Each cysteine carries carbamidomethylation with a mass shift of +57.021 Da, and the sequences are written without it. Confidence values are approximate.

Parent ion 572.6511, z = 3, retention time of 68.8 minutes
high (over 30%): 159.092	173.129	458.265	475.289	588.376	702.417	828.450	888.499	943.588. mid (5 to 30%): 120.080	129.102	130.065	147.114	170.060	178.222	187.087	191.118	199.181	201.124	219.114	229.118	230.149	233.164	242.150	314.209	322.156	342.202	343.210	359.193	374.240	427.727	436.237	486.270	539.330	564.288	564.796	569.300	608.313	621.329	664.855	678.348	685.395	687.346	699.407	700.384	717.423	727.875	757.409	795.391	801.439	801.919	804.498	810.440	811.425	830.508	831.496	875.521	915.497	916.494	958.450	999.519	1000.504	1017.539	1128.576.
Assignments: 147.114 y1 +K; 374.240 y3 +NI; 475.289 y4 +T; 588.376 y5 +L; 702.417 y6 +N; 888.499 y7 +W; 1017.539 y8 +E; 230.149 b2 +TK; 359.193 b3 +E; 458.265 b4 +V; 699.407 b6 +IQ; 828.450 b7 +E; 1128.576 b9 +WN; 564.796 b9 2+; 621.329 b10 2+ +L; 129.102 y1-H2O; 685.395 y6-NH3; 436.237 y7-NH3 2+; 999.519 y8-H2O; 1000.504 y8-NH3; 810.440 b7-H2O; 811.425 b7-NH3; 201.124 internal EV-CO; 229.118 internal EV; 242.150 internal IQ; 342.202 internal EVI; 159.092 W immonium
Peptide candidates:
* TKEVIQEWNLTNIK: 0.99
PTMs: none | Precursor mass error: +3.5 ppm | Cleavages seen: 10 of 13 | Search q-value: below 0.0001

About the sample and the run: Protease for the digest: trypsin. Spectra were acquired by HCD fragmentation; the instrument was Orbitrap Fusion Lumos.